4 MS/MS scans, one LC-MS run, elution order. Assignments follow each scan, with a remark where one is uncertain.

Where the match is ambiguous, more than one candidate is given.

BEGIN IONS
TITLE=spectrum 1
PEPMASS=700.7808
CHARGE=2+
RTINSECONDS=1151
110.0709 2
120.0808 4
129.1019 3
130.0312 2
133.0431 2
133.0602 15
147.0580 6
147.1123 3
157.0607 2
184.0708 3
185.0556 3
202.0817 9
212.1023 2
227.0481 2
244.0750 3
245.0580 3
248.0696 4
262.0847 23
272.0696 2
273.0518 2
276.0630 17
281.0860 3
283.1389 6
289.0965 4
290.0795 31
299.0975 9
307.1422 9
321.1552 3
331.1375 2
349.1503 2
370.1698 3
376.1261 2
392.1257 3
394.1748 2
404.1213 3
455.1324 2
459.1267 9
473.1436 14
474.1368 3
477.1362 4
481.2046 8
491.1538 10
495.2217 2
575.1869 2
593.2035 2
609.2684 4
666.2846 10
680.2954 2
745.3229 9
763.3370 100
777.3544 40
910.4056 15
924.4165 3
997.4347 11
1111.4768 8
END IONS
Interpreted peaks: no assignments
Call: no reliable match

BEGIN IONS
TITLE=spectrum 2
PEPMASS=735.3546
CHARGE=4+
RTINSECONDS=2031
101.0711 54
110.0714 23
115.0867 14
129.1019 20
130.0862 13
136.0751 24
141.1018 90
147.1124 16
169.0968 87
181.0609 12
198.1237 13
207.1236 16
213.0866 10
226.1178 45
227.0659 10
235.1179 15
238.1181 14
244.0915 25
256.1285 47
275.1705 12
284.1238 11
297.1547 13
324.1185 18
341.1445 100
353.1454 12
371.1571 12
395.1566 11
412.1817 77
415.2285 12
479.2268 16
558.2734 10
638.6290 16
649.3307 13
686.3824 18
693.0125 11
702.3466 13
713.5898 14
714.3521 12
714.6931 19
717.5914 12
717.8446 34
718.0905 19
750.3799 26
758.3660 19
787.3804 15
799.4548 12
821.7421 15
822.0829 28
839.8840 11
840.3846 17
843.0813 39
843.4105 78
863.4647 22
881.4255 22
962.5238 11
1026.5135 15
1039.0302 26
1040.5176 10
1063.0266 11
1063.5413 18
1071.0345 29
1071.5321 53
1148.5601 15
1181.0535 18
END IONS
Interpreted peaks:
ion	m/z
Imm-Q	101.0711
Imm-H	110.0714
y1-H2O	129.1019
y1-NH3	130.0862
Imm-Y	136.0751
a2	141.1018
y1	147.1124
b2	169.0968
internal PAS-H2O	238.1181
internal PAS	256.1285
y3	275.1705
internal DPA	284.1238
b3	297.1547
internal PQD	341.1445
internal DPAS	371.1571
b4-NH3	395.1566
b4	412.1817
y5-CH4SO	415.2285
y5	479.2268
y7	649.3307
y8-CH4SO	686.3824
y20 3+	714.3521
y20 3+ 13C	714.6931
y27 4+	717.5914
y27 4+ 13C	717.8446
y27 4+ 13C2	718.0905
y8	750.3799
b16 2+	839.8840
b16 2+ 13C	840.3846
y24 3+	843.0813
y24 3+ 13C	843.4105
y9	863.4647
y25 3+	881.4255
y10-CH4SO	962.5238
y20-CH4SO 2+	1039.0302
y20 2+	1071.0345
y20 2+ 13C	1071.5321
b22 2+	1181.0535
Call: APQDPASMPC[Carbamidomethyl]TR[Methyl]PPSAPHYLTAVGM[Oxidation]GAK
Match probability: 35%
Runners-up: something unlisted [65%]

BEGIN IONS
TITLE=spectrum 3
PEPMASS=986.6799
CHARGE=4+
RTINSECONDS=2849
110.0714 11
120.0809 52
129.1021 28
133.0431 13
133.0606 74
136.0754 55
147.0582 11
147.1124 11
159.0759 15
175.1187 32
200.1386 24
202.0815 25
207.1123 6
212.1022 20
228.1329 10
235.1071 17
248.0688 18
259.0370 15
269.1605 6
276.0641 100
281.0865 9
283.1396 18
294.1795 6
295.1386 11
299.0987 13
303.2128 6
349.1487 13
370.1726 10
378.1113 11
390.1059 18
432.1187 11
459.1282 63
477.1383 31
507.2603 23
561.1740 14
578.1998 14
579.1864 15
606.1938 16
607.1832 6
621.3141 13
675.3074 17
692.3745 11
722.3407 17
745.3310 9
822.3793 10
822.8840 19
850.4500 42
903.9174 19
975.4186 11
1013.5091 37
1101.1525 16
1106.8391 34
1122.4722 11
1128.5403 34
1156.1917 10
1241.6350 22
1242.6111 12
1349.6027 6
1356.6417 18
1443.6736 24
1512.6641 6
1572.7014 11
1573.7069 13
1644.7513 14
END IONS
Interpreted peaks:
ion	m/z
Imm-F	120.0809
Imm-C(cam)	133.0431
Imm-Y	136.0754
internal AS	159.0759
y1	175.1187
internal NL-CO	200.1386
internal NS	202.0815
internal SF-CO	207.1123
internal PGG	212.1022
internal NL	228.1329
internal SF	235.1071
a2	248.0688
b2	276.0641
internal PGGA	283.1396
y2	303.2128
internal NSF	349.1487
internal PGGAS	370.1726
b3	390.1059
b4-H2O	459.1282
b4	477.1383
y8 2+	507.2603
b5-H2O	606.1938
b5-NH3	607.1832
y10 2+	621.3141
y5	692.3745
y12 2+	722.3407
y14 2+	822.3793
y14 2+ 13C	822.8840
y7	850.4500
y15 2+	903.9174
y8	1013.5091
y29 3+	1106.8391
y9	1128.5403
y10	1241.6350
y11	1356.6417
y12	1443.6736
y13	1572.7014
y27-H2O 2+	1573.7069
Call: DC[Carbamidomethyl]NSFPGGASSC[Carbamidomethyl]KETFNLYYAESDLDYGTNFQKR at M+2
Match probability: 85%
Runners-up: something unlisted [15%]

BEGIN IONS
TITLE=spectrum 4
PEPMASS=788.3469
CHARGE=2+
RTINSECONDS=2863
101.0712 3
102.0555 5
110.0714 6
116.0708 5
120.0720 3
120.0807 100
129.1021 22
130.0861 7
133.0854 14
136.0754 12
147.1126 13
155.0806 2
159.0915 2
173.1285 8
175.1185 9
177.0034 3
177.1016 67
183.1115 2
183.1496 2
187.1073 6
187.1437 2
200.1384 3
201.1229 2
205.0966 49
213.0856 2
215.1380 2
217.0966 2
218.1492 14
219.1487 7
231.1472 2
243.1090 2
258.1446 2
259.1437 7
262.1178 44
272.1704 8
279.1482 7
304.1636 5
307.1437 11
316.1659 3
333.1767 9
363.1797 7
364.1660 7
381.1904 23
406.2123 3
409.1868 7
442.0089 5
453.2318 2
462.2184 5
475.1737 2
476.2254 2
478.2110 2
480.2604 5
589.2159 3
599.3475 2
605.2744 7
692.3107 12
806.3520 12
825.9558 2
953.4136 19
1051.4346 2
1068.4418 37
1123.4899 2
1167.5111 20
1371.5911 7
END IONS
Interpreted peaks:
ion	m/z
Imm-E	102.0555
Imm-F	120.0807
y1-H2O	129.1021
y1-NH3	130.0861
y1	147.1126
a2	177.1016
y2-H2O	200.1384
y2-NH3	201.1229
b2	205.0966
y2	218.1492
b3	262.1178
internal GFV	304.1636
y3	333.1767
a4	381.1904
b4	409.1868
y4	462.2184
y5	605.2744
y6	692.3107
y7	806.3520
y8	953.4136
y9	1068.4418
y10	1167.5111
y12	1371.5911
Call: GFGFVDFNSE[Methyl]EDAK
Match probability: 80%
Runners-up: GFGFVDFNSEE[Methyl]DAK [10%]
Positional isomers that this scan does not fully resolve.

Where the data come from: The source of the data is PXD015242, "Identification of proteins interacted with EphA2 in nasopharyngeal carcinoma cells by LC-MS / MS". Sample source (organism): Homo sapiens. Recorded for this sample: strain: 5-8F nasopharyngeal carcinoma cell line; material: cell lysate; health: nasopharyngeal carcinoma; extract: anti-EphA2 co-immunoprecipitate, SDS-PAGE in-gel tryptic digest. Peptides were generated by digestion with trypsin. Instrument = Q Exactive; fragmentation = HCD.